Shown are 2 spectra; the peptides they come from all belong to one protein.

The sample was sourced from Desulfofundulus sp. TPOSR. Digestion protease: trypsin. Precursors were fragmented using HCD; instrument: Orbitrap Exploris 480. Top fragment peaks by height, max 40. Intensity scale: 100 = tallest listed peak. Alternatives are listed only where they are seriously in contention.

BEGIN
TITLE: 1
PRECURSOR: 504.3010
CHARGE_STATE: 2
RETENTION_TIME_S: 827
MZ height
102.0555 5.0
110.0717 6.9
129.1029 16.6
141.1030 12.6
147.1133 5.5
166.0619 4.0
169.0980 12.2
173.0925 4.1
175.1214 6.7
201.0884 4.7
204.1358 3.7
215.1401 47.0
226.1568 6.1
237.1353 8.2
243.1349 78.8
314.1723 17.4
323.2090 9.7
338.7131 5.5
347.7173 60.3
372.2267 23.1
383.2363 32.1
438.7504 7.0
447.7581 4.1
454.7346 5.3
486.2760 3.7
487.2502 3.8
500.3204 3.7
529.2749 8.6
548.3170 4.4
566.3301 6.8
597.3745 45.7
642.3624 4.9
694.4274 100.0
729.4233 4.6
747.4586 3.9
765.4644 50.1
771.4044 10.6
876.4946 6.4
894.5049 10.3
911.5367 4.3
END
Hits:
- LEAPPKPAGK - 99%
Peak assignments: Imm-E (102.06); y1-H2O (129.10); int AP-CO (141.10); y1 (147.11); int AP (169.10); int EA-CO (173.09); int EA (201.09); y2 (204.14); a2 (215.14); int PK (226.16); b2 (243.13); b3 (314.17); int PPK (323.21); y7++ (347.72); y4 (372.23); y8++ (383.24); y9-H2O++ (438.75); y9++ (447.76); y5 (500.32); y6 (597.37); y7 (694.43); y8 (765.46); y9-H2O (876.49); y9 (894.50)

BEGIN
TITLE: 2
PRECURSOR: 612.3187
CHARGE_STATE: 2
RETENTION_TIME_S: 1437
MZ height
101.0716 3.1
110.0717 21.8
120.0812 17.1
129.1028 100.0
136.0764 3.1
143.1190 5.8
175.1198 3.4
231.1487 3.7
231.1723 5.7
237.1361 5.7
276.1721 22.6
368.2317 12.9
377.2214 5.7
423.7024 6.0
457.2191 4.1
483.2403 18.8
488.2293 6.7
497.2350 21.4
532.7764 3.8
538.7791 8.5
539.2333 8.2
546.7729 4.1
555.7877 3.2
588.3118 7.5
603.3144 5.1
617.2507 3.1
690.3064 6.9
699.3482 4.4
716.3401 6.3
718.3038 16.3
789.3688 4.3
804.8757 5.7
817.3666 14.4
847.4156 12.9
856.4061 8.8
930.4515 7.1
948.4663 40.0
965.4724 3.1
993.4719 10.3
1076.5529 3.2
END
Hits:
- FKTMQGYHVL - 99%
Peak assignments: Imm-Q (101.07); Imm-H (110.07); Imm-F (120.08); Imm-Y (136.08); y2 (231.17); int HV (237.14); b2 (276.17); y3 (368.23); b3 (377.22); int GYHV (457.22); b8-H2O++ (488.23); b8++ (497.24); y9++ (538.78); b9++ (546.77); y5 (588.31); parent-H2O++ (603.31); y6-NH3 (699.35); y7 (847.42); b7 (856.41); y8-H2O (930.45); y8 (948.47); a8 (965.47); b8 (993.47); y9 (1076.55)

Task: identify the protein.
Leucine--tRNA ligase (leuS, A0A1M6FH36, Desulfofundulus thermosubterraneus).

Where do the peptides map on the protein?
FKTMQGYHVL (114-123), LEAPPKPAGK (698-707).

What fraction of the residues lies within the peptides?
Of the 876 residues in the protein, the peptides cover 20, or 2%.